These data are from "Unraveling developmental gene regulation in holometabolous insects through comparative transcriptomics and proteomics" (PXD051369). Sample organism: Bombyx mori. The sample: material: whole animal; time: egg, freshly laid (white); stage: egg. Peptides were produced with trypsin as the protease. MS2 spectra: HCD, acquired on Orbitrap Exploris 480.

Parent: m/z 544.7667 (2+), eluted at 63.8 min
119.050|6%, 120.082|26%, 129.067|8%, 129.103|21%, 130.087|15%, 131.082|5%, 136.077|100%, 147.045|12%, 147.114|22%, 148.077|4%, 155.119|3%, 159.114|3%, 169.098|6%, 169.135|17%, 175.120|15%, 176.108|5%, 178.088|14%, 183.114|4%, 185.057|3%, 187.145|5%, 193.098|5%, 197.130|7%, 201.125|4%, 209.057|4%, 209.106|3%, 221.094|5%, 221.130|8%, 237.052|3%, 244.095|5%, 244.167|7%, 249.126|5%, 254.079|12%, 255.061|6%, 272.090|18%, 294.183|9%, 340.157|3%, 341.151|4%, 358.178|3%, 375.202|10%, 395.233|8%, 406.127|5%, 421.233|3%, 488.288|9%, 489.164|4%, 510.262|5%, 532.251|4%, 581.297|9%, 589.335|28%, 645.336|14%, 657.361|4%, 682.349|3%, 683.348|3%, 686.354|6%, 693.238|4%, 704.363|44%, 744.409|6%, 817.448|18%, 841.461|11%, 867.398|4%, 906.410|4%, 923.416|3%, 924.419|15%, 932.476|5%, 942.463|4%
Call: [Acetyl]-NDLDTLAER, probability 0.85; other, probability 0.15
Modified residues: acetylation on the N-terminus; Error: +3.9 ppm; Measured neutral mass: 1087.519 Da
Assigned peaks:
- y1, 175.12
- y3, 375.20
- y4, 488.29
- y5, 589.34
- y6, 704.36
- y7, 817.45
- y8, 932.48
- b2, 272.09
- y3-NH3, 358.18
- y6-H2O, 686.35
- b2-H2O, 254.08
- b2-NH3, 255.06
- a1, 129.07
- a2, 244.10